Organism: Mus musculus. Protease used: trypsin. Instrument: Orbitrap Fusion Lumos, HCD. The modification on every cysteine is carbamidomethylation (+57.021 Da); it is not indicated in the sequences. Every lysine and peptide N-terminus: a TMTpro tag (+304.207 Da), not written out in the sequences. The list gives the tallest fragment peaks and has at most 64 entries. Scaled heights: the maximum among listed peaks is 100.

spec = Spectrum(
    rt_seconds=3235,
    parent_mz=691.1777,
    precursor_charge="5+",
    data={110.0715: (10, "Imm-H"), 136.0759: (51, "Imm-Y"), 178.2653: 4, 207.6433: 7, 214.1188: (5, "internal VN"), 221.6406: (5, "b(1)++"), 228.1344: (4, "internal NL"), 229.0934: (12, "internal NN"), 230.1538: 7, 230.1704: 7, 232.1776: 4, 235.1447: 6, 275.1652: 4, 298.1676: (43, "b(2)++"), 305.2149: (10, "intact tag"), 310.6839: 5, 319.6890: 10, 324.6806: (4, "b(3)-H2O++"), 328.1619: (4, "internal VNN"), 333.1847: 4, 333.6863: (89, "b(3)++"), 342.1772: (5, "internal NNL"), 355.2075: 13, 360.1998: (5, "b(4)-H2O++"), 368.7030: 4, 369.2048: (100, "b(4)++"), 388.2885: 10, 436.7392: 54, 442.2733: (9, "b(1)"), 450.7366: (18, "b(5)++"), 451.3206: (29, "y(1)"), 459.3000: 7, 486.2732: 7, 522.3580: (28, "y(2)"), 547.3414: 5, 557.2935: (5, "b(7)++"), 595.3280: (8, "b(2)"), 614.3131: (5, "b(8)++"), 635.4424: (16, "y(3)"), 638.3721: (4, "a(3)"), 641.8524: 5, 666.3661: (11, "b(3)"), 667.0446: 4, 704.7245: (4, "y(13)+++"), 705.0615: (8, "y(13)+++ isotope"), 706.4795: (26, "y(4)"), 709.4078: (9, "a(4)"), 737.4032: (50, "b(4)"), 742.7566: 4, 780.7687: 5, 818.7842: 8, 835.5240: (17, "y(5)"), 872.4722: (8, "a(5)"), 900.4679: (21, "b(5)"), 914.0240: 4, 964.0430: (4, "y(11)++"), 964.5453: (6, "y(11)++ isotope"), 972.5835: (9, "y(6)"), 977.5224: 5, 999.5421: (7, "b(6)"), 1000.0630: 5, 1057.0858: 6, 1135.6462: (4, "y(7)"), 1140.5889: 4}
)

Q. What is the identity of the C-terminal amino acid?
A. Lysine, K.

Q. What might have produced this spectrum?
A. HH[Oxidation]AAYVNNLNATEEKYHEALAK (prob. 85%)

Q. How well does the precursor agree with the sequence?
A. Using the theoretical m/z of 691.1766, one obtains an error of +1.6 ppm.

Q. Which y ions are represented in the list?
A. y1, y2, y3, y4, y5, y6, y7, y11 and y13.